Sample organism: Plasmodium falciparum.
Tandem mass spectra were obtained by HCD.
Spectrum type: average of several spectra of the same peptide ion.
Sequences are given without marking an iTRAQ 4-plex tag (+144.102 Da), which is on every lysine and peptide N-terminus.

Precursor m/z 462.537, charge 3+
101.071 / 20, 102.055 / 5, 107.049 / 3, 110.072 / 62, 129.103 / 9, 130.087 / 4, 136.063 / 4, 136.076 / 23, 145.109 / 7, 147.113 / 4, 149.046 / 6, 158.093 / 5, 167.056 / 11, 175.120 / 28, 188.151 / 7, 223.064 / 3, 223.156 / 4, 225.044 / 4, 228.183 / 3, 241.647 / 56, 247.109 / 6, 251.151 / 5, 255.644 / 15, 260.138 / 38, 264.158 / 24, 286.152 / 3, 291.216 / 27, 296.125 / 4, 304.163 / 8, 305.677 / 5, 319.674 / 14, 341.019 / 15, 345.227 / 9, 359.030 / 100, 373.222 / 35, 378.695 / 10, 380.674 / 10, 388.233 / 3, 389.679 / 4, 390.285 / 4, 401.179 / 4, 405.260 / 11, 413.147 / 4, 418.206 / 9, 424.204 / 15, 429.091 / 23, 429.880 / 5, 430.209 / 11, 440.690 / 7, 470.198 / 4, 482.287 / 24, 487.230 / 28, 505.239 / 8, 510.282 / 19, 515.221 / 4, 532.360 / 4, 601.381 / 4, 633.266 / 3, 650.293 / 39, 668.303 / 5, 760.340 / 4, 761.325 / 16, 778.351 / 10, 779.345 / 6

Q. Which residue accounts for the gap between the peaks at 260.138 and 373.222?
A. That is a gap of 113.084, so it matches leucine or isoleucine (L/I) (residue mass 113.084).

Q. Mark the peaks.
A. 175.120 -> y1 | 304.163 -> y2 | 418.206 -> y3 | 260.138 -> b1 | 373.222 -> b2 | 510.282 -> b3 | 255.644 -> b3++ | 319.674 -> b4++ | 158.093 -> y1-NH3 | 286.152 -> y2-H2O | 401.179 -> y3-NH3 | 487.230 -> y4-H3PO4 | 650.293 -> y5-H3PO4 | 778.351 -> y6-H3PO4 | 389.679 -> y6-H3PO4++ | 345.227 -> a2 | 482.287 -> a3 | 429.880 -> prec-H3PO4+++ | 223.156 -> internal LH-CO | 251.151 -> internal LH | 101.071 -> imm. Q | 102.055 -> imm. E | 110.072 -> imm. H | 136.076 -> imm. Y | 145.109 -> whole tag | 779.345 -> y6-H3PO4 M+1

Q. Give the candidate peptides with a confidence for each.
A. DLHQYS(ph)NER
Estimated probability: 99%